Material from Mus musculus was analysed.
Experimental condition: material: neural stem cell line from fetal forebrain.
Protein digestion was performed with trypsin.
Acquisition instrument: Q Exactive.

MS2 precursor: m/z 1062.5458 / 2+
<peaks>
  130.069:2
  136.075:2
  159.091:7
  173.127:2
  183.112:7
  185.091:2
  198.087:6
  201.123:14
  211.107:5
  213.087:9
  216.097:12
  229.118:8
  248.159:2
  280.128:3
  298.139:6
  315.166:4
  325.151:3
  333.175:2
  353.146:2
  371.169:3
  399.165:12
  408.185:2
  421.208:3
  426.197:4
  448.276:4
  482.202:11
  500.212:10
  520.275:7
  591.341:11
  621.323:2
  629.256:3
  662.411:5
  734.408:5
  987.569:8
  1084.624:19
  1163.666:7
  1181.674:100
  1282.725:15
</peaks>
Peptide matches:
- EVSQPDWTPPPEVTLSLTK: high, 90%
Molecular formula: C96H150N22O32 | Error: -0.8 ppm | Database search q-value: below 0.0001 | Precursor neutral mass: 2123.077 Da | Stretches of unproven order: E1-V2, S3-W7, P11-V13, T14-L15, S16-L17, T18-K19
Marked peaks:
* 159.091 = W immonium
* 185.091 = internal PD-CO
* 198.087 = internal SQ-H2O
* 201.123 = a2+
* 211.107 = b2-H2O+
* 213.087 = internal PD
* 216.097 = internal SQ
* 229.118 = b2+
* 248.159 = y2+
* 298.139 = b3-H2O+
* 315.166 = internal VSQ
* 399.165 = internal PDW
* 421.208 = internal PPPE
* 426.197 = b4-H2O+
* 448.276 = y4+
* 500.212 = internal PDWT
* 520.275 = internal PPPEV
* 591.341 = y11++
* 621.323 = internal PPPEVT
* 662.411 = y6+
* 987.569 = y9+
* 1084.624 = y10+
* 1163.666 = y11-H2O+
* 1181.674 = y11+
* 1282.725 = y12+